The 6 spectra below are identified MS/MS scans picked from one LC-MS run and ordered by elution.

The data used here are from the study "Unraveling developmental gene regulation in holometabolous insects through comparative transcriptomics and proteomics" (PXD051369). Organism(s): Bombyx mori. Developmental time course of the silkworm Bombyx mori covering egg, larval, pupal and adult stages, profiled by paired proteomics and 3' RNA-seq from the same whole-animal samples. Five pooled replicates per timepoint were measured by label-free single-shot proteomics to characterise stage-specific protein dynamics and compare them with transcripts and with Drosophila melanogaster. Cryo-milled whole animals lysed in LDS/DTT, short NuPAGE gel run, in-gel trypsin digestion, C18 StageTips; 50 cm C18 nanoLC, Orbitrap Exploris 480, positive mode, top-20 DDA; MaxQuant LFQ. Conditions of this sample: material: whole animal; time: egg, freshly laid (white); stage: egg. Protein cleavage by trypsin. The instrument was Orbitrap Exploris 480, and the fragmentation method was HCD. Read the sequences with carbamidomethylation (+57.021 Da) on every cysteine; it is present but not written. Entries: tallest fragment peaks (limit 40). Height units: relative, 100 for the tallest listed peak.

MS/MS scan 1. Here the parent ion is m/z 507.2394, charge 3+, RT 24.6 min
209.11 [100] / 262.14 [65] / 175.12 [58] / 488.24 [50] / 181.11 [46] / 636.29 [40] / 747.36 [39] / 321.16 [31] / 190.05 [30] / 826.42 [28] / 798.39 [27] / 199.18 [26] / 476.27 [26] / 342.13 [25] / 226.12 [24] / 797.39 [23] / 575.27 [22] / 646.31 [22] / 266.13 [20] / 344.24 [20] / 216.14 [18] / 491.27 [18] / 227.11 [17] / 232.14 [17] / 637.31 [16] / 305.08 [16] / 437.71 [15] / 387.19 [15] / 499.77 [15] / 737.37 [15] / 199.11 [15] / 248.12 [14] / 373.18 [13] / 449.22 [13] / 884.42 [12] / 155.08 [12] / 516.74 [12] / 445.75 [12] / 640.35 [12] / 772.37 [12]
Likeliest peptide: HAGPLCHTASPEDK
Reliability: 99%
Matched peaks: int(GP) (155.08), a2 (181.11), int(PE-CO) (199.11), b2 (209.11), int(AGP) (226.12), int(PE) (227.11), b3-H2O (248.12), y2 (262.14), b3 (266.13), int(PED) (342.13), b7++ (387.19), b8++ (437.71), b5 (476.27), y4 (488.24), b10++ (516.74), y5 (575.27), b6 (636.29), y6 (646.31), y7 (747.36), y8 (884.42)

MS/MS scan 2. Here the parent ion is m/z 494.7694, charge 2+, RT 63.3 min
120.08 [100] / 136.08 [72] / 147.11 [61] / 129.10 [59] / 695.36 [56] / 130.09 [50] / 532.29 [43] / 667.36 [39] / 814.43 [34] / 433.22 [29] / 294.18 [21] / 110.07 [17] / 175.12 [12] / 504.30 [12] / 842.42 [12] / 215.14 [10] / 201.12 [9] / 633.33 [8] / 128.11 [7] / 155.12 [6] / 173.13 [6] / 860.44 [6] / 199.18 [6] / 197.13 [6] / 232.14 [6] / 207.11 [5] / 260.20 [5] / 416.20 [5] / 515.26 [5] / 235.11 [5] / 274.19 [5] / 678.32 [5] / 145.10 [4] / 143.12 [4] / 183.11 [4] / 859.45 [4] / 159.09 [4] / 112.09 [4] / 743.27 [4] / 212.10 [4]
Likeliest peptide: RFEVYFK
Reliability: 99%
Matched peaks: immonium R-NH3 (112.09), immonium F (120.08), y1-H2O (129.10), y1-NH3 (130.09), immonium Y (136.08), y1 (147.11), y2 (294.18), b3-NH3 (416.20), b3 (433.22), a4 (504.30), b4-NH3 (515.26), b4 (532.29), a5 (667.36), b5-NH3 (678.32), b5 (695.36), a6 (814.43), b6 (842.42)

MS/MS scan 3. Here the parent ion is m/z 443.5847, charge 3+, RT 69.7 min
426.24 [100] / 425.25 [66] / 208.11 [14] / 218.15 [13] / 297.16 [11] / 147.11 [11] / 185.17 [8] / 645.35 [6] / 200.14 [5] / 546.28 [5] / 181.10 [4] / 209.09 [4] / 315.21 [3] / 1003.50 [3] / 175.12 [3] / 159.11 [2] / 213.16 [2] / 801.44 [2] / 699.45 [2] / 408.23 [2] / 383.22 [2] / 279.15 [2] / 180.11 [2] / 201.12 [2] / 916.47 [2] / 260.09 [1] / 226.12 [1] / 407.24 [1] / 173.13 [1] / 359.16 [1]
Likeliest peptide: LVLSDGVVYAHR
Reliability: 90%
Matched peaks: y1 (175.12), a2 (185.17), b2 (213.16), y3 (383.22), y4 (546.28), y5 (645.35), y7 (801.44), y8 (916.47), y9 (1003.50)

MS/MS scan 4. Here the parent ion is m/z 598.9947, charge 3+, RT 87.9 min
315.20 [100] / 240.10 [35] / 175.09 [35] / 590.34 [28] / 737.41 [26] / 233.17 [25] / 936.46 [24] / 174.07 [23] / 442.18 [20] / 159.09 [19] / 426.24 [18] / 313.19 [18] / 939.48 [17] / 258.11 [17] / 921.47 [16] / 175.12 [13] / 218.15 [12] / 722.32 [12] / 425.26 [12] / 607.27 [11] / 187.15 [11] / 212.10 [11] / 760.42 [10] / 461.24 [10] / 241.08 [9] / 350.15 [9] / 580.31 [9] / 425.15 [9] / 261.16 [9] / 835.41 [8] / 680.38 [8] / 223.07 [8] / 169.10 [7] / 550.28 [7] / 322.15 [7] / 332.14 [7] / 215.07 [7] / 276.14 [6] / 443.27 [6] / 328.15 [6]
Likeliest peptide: LHTTNLLQNPINFNR
Reliability: 90%
Matched peaks: y1 (175.12), y4 (550.28), b6 (680.38), y6 (760.42)

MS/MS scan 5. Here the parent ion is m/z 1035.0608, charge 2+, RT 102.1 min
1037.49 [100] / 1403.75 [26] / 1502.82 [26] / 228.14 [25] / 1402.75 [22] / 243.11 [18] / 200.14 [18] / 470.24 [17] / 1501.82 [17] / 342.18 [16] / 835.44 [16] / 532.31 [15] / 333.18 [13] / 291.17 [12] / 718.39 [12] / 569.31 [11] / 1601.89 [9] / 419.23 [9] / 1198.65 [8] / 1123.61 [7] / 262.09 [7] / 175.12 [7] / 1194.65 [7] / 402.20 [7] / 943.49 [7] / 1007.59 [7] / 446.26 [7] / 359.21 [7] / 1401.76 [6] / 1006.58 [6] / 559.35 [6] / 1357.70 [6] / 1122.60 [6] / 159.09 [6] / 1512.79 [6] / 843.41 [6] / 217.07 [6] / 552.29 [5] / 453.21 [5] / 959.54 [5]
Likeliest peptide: NLNQVVGFSEHSVVLLGEK
Reliability: 90%
Matched peaks: a2 (200.14), b2 (228.14), y3 (333.18), b3 (342.18), y4 (446.26), b4-NH3 (453.21), b4 (470.24), b5-NH3 (552.29), y5 (559.35), b5 (569.31)

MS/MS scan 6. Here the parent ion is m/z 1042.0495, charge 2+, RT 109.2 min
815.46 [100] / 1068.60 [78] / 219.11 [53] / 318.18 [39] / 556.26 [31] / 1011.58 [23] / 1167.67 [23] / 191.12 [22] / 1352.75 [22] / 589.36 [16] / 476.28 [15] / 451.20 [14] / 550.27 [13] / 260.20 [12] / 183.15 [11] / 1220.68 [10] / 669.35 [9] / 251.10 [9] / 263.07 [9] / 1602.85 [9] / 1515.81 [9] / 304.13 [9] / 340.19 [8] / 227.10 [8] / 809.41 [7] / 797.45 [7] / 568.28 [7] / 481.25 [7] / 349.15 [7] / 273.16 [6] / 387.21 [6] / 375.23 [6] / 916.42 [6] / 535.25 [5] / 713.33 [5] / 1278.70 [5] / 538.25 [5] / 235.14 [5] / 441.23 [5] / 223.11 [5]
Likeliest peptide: AFVYSYGQVGPVPELTDIK
Reliability: 99%
Matched peaks: a2 (191.12), b2 (219.11), int(YS-CO) (223.11), int(PE) (227.10), int(YS) (251.10), y2 (260.20), b3 (318.18), int(PEL) (340.19), int(YGQ) (349.15), y3 (375.23), int(PELT) (441.23), y4 (476.28), b4 (481.25), b5-H2O (550.27), int(PELTD) (556.26), b5 (568.28), y5 (589.36), int(PELTDI) (669.35), b6-H2O (713.33), y7-H2O (797.45), y7 (815.46), b8 (916.42), y9 (1011.58), y10 (1068.60), y11 (1167.67), y12-NH3 (1278.70), y13 (1352.75), y14 (1515.81), y15 (1602.85)